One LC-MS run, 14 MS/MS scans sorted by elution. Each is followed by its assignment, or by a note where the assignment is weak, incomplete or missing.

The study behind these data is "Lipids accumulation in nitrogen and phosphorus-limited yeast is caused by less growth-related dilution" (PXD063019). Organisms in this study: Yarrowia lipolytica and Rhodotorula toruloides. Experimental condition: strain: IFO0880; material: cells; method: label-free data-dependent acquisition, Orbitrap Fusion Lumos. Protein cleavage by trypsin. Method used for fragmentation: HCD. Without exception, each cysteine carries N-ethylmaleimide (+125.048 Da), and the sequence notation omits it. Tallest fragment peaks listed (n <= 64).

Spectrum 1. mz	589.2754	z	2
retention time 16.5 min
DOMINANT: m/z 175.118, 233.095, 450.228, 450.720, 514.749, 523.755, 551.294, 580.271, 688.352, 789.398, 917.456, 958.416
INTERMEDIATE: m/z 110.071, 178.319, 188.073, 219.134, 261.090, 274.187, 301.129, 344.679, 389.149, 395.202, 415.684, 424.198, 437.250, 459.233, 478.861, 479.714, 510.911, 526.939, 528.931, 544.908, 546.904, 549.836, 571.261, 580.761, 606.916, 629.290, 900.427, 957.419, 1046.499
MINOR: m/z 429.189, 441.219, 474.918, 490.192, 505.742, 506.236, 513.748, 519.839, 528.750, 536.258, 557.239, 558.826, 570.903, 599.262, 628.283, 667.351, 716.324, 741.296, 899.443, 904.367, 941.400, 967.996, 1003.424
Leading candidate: MEQTHNYVR, 0.99
Calculated monoisotopic mass: 1176.5346 Da; Precursor neutral mass: 1176.536 Da; Order not shown by the fragments: none
Explained peaks: 110.071 immonium H, 175.118 y1, 233.095 a2, 261.090 b2, 274.187 y2, 344.679 y5^2, 389.149 b3, 395.202 y6^2, 437.250 y3, 450.228 y7-18^2, 450.720 y7-17^2, 459.233 y7^2, 490.192 b4, 514.749 y8-18^2, 523.755 y8^2, 551.294 y4, 580.271 precursor-18^2, 580.761 precursor-17^2, 688.352 y5, 741.296 b6, 789.398 y6, 899.443 y7-18, 900.427 y7-17, 904.367 b7, 917.456 y7, 1003.424 b8, 1046.499 y8

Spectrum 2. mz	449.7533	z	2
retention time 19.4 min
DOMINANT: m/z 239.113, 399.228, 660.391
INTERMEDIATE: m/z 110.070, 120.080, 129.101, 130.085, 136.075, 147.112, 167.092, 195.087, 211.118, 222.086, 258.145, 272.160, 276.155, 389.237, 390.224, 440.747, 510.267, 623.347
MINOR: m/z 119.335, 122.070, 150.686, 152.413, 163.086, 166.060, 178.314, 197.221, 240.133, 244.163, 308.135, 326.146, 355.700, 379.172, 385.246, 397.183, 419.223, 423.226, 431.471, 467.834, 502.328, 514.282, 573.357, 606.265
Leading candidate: THSALLEK, 0.99
Calculated monoisotopic mass: 897.4920 Da; Precursor neutral mass: 897.492 Da; Order not shown by the fragments: none
Explained peaks: 110.070 immonium H, 129.101 y1-18, 130.085 y1-17, 147.112 y1, 211.118 a2, 239.113 b2, 258.145 y2-18, 272.160 int SAL, 276.155 y2, 308.135 b3-18, 326.146 b3, 379.172 b4-18, 385.246 int SALL, 389.237 y3, 390.224 y7-18^2, 397.183 b4, 399.228 y7^2, 440.747 precursor-18^2, 502.328 y4, 510.267 b5, 573.357 y5, 623.347 b6, 660.391 y6

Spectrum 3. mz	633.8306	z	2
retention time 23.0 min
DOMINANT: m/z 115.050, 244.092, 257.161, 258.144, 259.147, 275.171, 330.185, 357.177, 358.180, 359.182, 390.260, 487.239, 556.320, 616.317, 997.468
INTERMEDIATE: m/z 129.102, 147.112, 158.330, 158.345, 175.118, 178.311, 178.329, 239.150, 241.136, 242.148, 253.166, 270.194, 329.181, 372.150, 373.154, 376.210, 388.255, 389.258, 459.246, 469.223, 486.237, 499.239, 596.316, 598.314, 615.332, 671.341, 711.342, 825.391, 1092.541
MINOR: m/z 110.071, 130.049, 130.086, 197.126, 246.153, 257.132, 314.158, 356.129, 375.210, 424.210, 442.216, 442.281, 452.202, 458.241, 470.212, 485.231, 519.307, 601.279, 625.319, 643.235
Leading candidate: IRPNDDNPGLR, 0.99
Calculated monoisotopic mass: 1265.6476 Da; Precursor neutral mass: 1265.647 Da; Order not shown by the fragments: I1-R2, P3-D5, P8-L10
Explained peaks: 175.118 y1, 253.166 b2-17, 270.194 b2, 442.281 y4, 499.239 y9^2, 556.320 y5, 596.316 b5, 625.319 precursor-17^2, 671.341 y6, 711.342 b6, 825.391 b7, 997.468 y9, 1092.541 b10

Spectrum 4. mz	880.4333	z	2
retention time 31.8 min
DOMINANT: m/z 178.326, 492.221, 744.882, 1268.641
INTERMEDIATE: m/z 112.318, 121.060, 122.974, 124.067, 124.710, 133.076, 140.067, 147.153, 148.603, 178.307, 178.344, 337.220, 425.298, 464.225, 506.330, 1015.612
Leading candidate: GPEAHPTPEAAQAVAEGK, 0.60
Precursor neutral mass: 1758.852 Da
Explained peaks: 464.225 a5, 492.221 b5, 1268.641 y13

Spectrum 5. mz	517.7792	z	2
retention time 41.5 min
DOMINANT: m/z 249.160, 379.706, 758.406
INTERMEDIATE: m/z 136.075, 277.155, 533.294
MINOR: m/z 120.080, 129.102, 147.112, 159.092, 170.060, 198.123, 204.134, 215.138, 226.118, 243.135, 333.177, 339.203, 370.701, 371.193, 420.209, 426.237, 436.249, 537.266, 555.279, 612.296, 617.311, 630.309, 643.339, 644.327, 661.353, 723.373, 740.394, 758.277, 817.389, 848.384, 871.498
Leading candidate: YLPQLSEGK, 0.99
Calculated monoisotopic mass: 1033.5444 Da; Precursor neutral mass: 1033.544 Da; Order not shown by the fragments: none
Explained peaks: 129.102 y1-18, 136.075 immonium Y, 147.112 y1, 198.123 int PQ-28, 204.134 y2, 226.118 int PQ, 249.160 a2, 277.155 b2, 333.177 y3, 339.203 int LPQ, 370.701 y7-18^2, 371.193 y7-17^2, 379.706 y7^2, 420.209 y4, 426.237 int PQLS, 436.249 y8^2, 533.294 y5, 555.279 int PQLSE, 612.296 int PQLSEG, 643.339 y6-18, 644.327 y6-17, 661.353 y6, 740.394 y7-18, 758.406 y7, 871.498 y8

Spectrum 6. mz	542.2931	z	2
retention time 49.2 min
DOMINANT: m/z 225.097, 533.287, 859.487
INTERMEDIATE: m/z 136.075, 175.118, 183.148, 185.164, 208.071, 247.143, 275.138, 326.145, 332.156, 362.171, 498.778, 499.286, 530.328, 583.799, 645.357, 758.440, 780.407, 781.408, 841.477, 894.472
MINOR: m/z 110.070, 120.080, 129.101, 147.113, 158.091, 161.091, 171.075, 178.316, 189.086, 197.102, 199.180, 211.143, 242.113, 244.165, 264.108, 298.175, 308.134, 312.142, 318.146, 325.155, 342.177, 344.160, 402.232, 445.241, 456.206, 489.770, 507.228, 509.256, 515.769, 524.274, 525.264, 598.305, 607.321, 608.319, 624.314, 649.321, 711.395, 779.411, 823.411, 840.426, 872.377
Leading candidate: SHTLDELLR, 0.99
Calculated monoisotopic mass: 1082.5720 Da; Protein's organism: Rhodotorula toruloides; Precursor neutral mass: 1082.572 Da; Order not shown by the fragments: E6-L8
Explained peaks: 110.070 immonium H, 158.091 y1-17, 175.118 y1, 197.102 a2, 225.097 b2, 308.134 b3-18, 326.145 b3, 489.770 y8-18^2, 498.778 y8^2, 530.328 y4, 533.287 precursor-18^2, 645.357 y5, 758.440 y6, 841.477 y7-18, 859.487 y7

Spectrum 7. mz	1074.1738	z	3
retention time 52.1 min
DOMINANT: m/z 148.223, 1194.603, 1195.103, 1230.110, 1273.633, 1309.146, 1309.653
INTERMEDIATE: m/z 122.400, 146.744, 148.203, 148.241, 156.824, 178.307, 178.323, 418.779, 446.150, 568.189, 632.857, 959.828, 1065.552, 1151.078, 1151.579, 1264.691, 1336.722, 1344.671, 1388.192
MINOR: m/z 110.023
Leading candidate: DSDQSAASASGDEANGVSHVAPVLARPTYGYK, 0.90
Calculated monoisotopic mass: 3219.5069 Da; Protein's organism: Rhodotorula toruloides; Precursor neutral mass: 3219.500 Da; Order not shown by the fragments: D1-Q4, G11-A21, P22-K32
Explained peaks: 446.150 b4, 632.857 y11^2, 1151.078 y22^2, 1151.579 y22^2 iso1, 1194.603 y23^2, 1195.103 y23^2 iso1, 1230.110 y24^2, 1264.691 y11, 1273.633 y25^2, 1309.146 y26^2, 1309.653 y26^2 iso1, 1344.671 y27^2, 1388.192 y28^2

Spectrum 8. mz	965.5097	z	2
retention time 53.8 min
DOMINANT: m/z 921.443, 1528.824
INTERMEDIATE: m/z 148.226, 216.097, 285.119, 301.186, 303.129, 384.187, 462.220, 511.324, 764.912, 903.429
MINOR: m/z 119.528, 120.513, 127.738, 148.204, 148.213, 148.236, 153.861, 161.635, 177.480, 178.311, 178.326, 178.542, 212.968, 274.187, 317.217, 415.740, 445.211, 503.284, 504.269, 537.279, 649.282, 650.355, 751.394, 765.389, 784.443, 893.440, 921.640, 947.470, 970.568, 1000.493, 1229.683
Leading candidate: SQSVPTTSATSVSSVPLPGK, 0.90
Calculated monoisotopic mass: 1929.0055 Da; Precursor neutral mass: 1929.005 Da; Order not shown by the fragments: S1-Q2, P5-T7, S8-T10, S11-V12, S13-V15, P16-L17, P18-K20
Explained peaks: 216.097 b2, 285.119 b3-18, 301.186 y3, 303.129 b3, 384.187 b4-18, 511.324 y5, 764.912 y16^2, 784.443 y8, 970.568 y10, 1229.683 y13, 1528.824 y16

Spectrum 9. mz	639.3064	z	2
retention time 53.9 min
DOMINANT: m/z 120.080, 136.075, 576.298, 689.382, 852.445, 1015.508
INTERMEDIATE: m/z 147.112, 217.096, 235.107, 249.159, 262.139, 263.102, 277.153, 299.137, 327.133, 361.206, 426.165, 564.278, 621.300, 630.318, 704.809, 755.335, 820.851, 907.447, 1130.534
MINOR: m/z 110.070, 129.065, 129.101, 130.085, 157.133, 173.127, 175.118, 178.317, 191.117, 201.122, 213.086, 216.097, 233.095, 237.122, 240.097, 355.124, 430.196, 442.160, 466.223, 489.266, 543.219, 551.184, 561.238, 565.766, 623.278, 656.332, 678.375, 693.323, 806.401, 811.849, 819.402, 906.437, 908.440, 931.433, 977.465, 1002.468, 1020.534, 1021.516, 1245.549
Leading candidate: FDYYISQVDK, 0.99
Calculated monoisotopic mass: 1276.5976 Da; Precursor neutral mass: 1276.598 Da; Order not shown by the fragments: none
Explained peaks: 120.080 immonium F, 129.101 y1-18, 130.085 y1-17, 136.075 immonium Y, 147.112 y1, 173.127 int IS-28, 201.122 int IS, 216.097 int SQ, 235.107 a2, 249.159 int YI-28, 262.139 y2, 263.102 b2, 277.153 int YI, 299.137 int YY-28, 327.133 int YY, 361.206 y3, 426.165 b3, 430.196 int SQVD, 442.160 int DYY, 489.266 y4, 565.766 y9^2, 576.298 y5, 689.382 y6, 852.445 y7, 1015.508 y8, 1130.534 y9

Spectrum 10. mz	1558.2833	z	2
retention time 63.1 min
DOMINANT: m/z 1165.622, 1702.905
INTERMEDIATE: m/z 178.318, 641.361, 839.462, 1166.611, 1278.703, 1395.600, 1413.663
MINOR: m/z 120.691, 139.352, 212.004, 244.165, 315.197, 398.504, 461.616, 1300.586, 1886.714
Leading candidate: TTYVDYSVQGEGLPAQQIPTQPTPASAAPK, 0.90
Calculated monoisotopic mass: 3114.5510 Da; Protein's organism: Rhodotorula toruloides; Precursor neutral mass: 3114.552 Da; Order not shown by the fragments: T1-G12, P14-Q17, P19-Q21, P22-T23, P24-A27, P29-K30
Explained peaks: 244.165 y2, 315.197 y3, 641.361 y7, 839.462 y9, 1165.622 y12, 1278.703 y13, 1300.586 b12, 1413.663 b13, 1702.905 y17

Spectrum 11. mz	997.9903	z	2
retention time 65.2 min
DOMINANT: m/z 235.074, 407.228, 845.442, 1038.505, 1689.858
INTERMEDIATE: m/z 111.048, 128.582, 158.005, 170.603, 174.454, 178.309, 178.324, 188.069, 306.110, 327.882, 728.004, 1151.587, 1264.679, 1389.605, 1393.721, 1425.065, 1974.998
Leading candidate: M[Oxidation]SAPAQELISNTDLTPYK, 0.90
Calculated monoisotopic mass: 1993.9667 Da; Precursor neutral mass: 1993.966 Da; Order not shown by the fragments: M1-S2, P4-Q6, S10-T15, P16-K18
Explained peaks: 235.074 b2, 306.110 b3, 407.228 y3, 845.442 y15^2, 1038.505 y9, 1151.587 y10, 1264.679 y11, 1393.721 y12, 1689.858 y15

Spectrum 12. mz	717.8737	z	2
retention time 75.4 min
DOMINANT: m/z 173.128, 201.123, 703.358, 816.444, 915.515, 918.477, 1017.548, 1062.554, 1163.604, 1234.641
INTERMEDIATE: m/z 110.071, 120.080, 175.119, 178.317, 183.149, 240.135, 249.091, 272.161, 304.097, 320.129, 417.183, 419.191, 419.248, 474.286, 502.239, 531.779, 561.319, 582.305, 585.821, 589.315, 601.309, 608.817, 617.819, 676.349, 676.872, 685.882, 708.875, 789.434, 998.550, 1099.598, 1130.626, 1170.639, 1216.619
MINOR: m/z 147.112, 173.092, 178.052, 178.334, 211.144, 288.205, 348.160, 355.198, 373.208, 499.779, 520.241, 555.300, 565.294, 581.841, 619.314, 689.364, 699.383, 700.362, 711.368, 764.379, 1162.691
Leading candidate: TVATM[Oxidation]VINDWIR, 0.99
Calculated monoisotopic mass: 1433.7337 Da; Precursor neutral mass: 1433.733 Da; Order not shown by the fragments: T1-V2
Explained peaks: 173.092 int AT, 173.128 a2, 175.119 y1, 201.123 b2, 249.091 int TM[Oxidation], 272.161 b3, 288.205 y2, 320.129 int ATM[Oxidation], 348.160 int TM[Oxidation]V, 355.198 b4-18, 373.208 b4, 474.286 y3, 499.779 y8-64^2, 502.239 b5-18, 520.241 b5, 531.779 y8^2, 582.305 y9^2, 585.821 y10-64^2, 589.315 y4, 601.309 b6-18, 608.817 y10-18^2, 617.819 y10^2, 619.314 b6, 685.882 precursor-64^2, 703.358 y5, 708.875 precursor-18^2, 816.444 y6, 915.515 y7, 998.550 y8-64, 1062.554 y8, 1099.598 y9-64, 1163.604 y9, 1170.639 y10-64, 1216.619 y10-18, 1234.641 y10

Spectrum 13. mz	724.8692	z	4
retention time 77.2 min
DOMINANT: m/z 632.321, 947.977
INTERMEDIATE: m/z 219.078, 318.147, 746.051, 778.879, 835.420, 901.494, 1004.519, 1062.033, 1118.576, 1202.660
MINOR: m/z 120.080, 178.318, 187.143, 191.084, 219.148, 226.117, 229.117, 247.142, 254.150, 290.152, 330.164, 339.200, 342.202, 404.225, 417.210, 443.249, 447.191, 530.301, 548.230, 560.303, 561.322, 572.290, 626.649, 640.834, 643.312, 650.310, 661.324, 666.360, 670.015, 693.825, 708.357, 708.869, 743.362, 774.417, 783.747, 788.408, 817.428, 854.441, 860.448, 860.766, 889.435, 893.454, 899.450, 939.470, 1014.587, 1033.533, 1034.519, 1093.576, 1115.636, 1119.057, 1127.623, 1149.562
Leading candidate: M[Oxidation]AVETLLDLPQLAVSHASASGNRDQTR, 0.99
Calculated monoisotopic mass: 2895.4509 Da; Precursor neutral mass: 2895.448 Da; Order not shown by the fragments: M1-A2, H16-D24, Q25-R27
Explained peaks: 191.084 a2, 219.078 b2, 226.117 int PQ, 229.117 int VE, 254.150 b3-64, 290.152 a3, 318.147 b3, 330.164 int VET, 339.200 int LPQ, 342.202 int LLD, 404.225 y3, 443.249 int VETL, 447.191 b4, 632.321 y18^3, 643.312 b6-18, 650.310 y12^2, 661.324 b6, 670.015 y19^3, 693.825 y13^2, 708.357 y20^3, 708.869 precursor-64^4, 743.362 y14^2, 746.051 y21^3, 778.879 y15^2, 783.747 y22^3, 817.428 y23^3, 835.420 y16^2, 860.448 y24^3, 889.435 b8, 899.450 y17^2, 939.470 y18-17^2, 947.977 y18^2, 1004.519 y19^2, 1062.033 y20^2, 1118.576 y21^2

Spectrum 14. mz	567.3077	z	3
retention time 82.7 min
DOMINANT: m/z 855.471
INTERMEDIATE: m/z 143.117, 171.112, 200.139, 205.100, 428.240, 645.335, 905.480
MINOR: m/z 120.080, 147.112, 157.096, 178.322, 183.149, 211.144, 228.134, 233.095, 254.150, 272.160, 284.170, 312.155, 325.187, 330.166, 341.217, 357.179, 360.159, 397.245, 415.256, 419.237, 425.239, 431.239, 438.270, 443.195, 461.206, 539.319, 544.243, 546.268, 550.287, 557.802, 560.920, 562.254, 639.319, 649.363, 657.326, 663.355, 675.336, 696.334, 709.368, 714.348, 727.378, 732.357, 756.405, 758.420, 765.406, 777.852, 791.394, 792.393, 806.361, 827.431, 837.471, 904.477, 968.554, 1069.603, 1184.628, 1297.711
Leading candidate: AVTMLDTIPIVDFHK, 0.99
Calculated monoisotopic mass: 1698.9015 Da; Precursor neutral mass: 1698.901 Da; Order not shown by the fragments: A1-V2
Explained peaks: 120.080 immonium F, 143.117 a2, 147.112 y1, 171.112 b2, 183.149 int IP-28, 205.100 int TM-28, 211.144 int IP, 233.095 int TM, 254.150 b3-18, 272.160 b3, 284.170 y2, 312.155 int LDT-18, 330.166 int LDT, 360.159 int MLD, 419.237 y7-18^2, 425.239 int PIVD, 428.240 y7^2, 431.239 y3, 461.206 int TMLD, 546.268 y4, 645.335 y5, 649.363 y11^2, 709.368 int PIVDFH, 714.348 b7-18, 732.357 b7, 756.405 y13-18^2, 758.420 y6, 765.406 y13^2, 827.431 b8-18, 855.471 y7, 968.554 y8, 1069.603 y9, 1184.628 y10, 1297.711 y11